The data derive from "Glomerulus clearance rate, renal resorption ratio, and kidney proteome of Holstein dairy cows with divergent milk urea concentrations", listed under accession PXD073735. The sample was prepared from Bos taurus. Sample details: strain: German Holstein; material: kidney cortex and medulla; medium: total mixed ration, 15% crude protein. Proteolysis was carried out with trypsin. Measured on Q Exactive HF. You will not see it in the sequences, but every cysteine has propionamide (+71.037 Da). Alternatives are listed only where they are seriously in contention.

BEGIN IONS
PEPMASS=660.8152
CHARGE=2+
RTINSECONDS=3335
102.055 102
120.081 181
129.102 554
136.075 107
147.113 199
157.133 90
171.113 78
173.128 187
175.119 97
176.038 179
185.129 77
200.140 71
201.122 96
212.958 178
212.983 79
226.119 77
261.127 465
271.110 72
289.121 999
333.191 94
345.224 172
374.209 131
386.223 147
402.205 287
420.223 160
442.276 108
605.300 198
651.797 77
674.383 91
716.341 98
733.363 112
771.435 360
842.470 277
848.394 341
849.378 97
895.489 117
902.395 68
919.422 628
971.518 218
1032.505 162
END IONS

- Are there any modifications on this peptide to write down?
  Yes, formylation on the N-terminus and oxidation on M1.

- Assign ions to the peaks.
  y1-H2O 129.102, y1 147.113, int LA-CO 157.133, b1 176.038, int LA 185.129, a2 261.127, b2-H2O 271.110, b2 289.121, y2 333.191, a3 374.209, b3 402.205, y3 420.223, y5 605.300, y6 733.363, y7 848.394, y8-NH3 902.395, y8 919.422, y9 1032.505

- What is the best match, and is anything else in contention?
  1. (fo)-M(ox)LLADQGQSWK (confidence 0.90)

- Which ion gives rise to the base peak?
  At m/z 289.121 the ion is b2, which denotes the first 2 residues (ML), charge 1+.

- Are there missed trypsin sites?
  Zero missed sites.

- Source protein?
  Glutathione S-transferase P (GSTP1, P28801), residues 20 to 30 (not unique: other genes encoding it, 1).